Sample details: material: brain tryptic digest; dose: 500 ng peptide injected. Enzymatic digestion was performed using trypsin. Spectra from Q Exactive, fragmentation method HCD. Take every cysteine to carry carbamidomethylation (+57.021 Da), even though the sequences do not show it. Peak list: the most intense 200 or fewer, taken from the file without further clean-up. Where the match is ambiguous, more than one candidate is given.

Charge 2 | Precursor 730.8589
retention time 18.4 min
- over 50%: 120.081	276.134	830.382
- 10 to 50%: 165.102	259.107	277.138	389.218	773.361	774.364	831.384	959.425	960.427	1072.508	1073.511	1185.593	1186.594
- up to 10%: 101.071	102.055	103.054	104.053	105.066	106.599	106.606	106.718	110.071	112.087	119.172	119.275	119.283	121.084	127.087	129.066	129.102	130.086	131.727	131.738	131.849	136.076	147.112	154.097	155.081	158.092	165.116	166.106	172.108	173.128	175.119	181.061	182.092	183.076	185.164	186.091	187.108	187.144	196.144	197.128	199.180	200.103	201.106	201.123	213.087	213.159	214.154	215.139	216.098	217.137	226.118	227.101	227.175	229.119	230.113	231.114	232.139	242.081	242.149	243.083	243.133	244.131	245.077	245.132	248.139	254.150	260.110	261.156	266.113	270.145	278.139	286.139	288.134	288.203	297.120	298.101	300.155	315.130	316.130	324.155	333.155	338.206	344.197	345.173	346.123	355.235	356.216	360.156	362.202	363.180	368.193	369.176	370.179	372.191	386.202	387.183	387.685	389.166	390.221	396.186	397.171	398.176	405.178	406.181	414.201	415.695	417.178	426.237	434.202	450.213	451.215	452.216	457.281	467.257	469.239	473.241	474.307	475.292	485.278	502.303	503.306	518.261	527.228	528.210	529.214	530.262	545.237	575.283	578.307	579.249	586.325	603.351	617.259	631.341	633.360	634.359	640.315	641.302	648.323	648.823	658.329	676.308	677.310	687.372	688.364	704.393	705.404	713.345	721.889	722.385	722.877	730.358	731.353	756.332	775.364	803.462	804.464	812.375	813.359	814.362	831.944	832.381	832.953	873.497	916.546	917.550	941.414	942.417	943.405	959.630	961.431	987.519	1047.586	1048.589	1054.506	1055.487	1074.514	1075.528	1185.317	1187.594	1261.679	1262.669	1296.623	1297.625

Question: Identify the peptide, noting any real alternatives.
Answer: FQILEGPPESMGR
Match probability: 90%
Other possibilities: none found

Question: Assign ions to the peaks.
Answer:
* 175.119 = y1 +R
* 232.139 = y2 +G
* 363.180 = y3 +M
* 450.213 = y4 +S
* 676.308 = y6 +PE
* 773.361 = y7 +P
* 387.183 = y7++
* 830.382 = y8 +G
* 415.695 = y8++
* 959.425 = y9 +E
* 1072.508 = y10 +L
* 1185.593 = y11 +I
* 276.134 = b2 +FQ
* 389.218 = b3 +I
* 502.303 = b4 +L
* 631.341 = b5 +E
* 688.364 = b6 +G
* 158.092 = y1-NH3
* 756.332 = y7-NH3
* 812.375 = y8-H2O
* 813.359 = y8-NH3
* 941.414 = y9-H2O
* 1054.506 = y10-H2O
* 1055.487 = y10-NH3
* 1296.623 = y12-NH3
* 648.323 = y12-H2O++
* 259.107 = b2-NH3
* 372.191 = b3-NH3
* 485.278 = b4-NH3
* 248.139 = a2
* 474.307 = a4
* 603.351 = a5
* 127.087 = GP-CO internal
* 155.081 = GP internal
* 199.180 = IL-CO internal
* 214.154 = QI-CO internal
* 215.139 = LE-CO internal
* 227.101 = PE internal
* 227.175 = IL internal
* 242.149 = QI internal
* 243.133 = LE internal
* 300.155 = LEG internal
* 324.155 = PPE internal
* 338.206 = ILE-H2O internal
* 355.235 = QIL internal
* 356.216 = ILE internal
* 101.071 = imm Q
* 102.055 = imm E
* 104.053 = imm M
* 112.087 = imm R-NH3
* 120.081 = imm F
* 121.084 = imm F isotope
* 260.110 = b2-NH3 isotope
* 277.138 = b2 isotope
* 278.139 = b2 2nd isotope
* 387.685 = y7++ isotope
* 390.221 = b3 isotope
* 451.215 = y4 isotope
* 503.306 = b4 isotope
* 648.823 = y12-H2O++ isotope
* 677.310 = y6 isotope
* 774.364 = y7 isotope
* 775.364 = y7 2nd isotope
* 814.362 = y8-NH3 isotope
* 831.384 = y8 isotope
* 832.381 = y8 2nd isotope
* 942.417 = y9-H2O isotope
* 960.427 = y9 isotope
* 961.431 = y9 2nd isotope
* 1073.511 = y10 isotope
* 1074.514 = y10 2nd isotope
* 1186.594 = y11 isotope
* 1187.594 = y11 2nd isotope
* 1297.625 = y12-NH3 isotope

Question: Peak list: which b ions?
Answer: b2, b3, b4, b5 and b6.

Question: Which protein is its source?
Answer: Rab GDP dissociation inhibitor alpha (Gdi1, P50396), residues 56 to 68.

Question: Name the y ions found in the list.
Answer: y1, y2, y3, y4, y6, y7, y8, y9, y10 and y11.